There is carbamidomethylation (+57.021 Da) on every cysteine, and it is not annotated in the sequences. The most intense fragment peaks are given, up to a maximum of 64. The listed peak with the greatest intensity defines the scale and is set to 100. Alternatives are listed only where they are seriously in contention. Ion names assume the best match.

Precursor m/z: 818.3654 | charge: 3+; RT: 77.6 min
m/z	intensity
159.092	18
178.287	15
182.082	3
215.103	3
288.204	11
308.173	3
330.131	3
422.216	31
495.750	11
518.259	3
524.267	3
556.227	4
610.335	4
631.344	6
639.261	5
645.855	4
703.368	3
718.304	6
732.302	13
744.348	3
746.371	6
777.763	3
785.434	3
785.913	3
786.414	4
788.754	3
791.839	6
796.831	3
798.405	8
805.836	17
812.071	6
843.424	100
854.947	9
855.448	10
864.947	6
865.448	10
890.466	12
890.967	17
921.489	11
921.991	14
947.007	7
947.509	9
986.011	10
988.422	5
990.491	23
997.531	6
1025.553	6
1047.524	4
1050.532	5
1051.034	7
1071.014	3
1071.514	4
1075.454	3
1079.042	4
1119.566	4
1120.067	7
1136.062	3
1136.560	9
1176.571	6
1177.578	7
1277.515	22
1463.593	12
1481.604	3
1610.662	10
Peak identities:
288.204 → y2 +IR
518.259 → y4 +DD
631.344 → y5 +L
746.371 → y6 +D
843.424 → y7 +P
422.216 → y7 2+
990.491 → y8 +F
495.750 → y8 2+
1176.571 → y9 +W
308.173 → b3 +AVH
744.348 → b6 +YLC
988.422 → b8 +DE
1075.454 → b9 +S
1277.515 → b11 +SD
639.261 → b11 2+
1463.593 → b12 +W
732.302 → b12 2+
1610.662 → b13 +F
805.836 → b13 2+
796.831 → b13-H2O 2+
556.227 → int(PDLDD)
159.092 → imm(W)
1177.578 → y9 iso1
Peptide: AVHYLCDESSDWFPDLDDIR
Confidence: almost certain, 99%
Mods: only the fixed ones
Formula: C108H153N27O37S
Calculated mass: 2452.0641 Da
Matched intensity: 56%
Bond coverage: 11 of 19
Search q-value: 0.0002
From protein: Glutamate-pyruvate aminotransferase AlaA (alaA, P0A959)
Location: 143-162
Species: Escherichia coli
Precursor neutral mass: 2452.074 Da
Residues whose order the peaks leave open: A1-H3, Y4-C6, D7-E8, S10-D11, I19-R20

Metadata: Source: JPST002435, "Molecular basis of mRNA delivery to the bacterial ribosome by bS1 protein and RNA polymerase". Taxon: Escherichia coli. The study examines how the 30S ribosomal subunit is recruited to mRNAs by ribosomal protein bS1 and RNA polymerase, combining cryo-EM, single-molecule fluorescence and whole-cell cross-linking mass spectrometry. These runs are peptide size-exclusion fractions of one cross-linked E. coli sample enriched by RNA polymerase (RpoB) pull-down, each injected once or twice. Sample details: fraction: peptide SEC fraction 8. Cleaved with trypsin. Fragmentation: HCD; instrument: Orbitrap Fusion Lumos.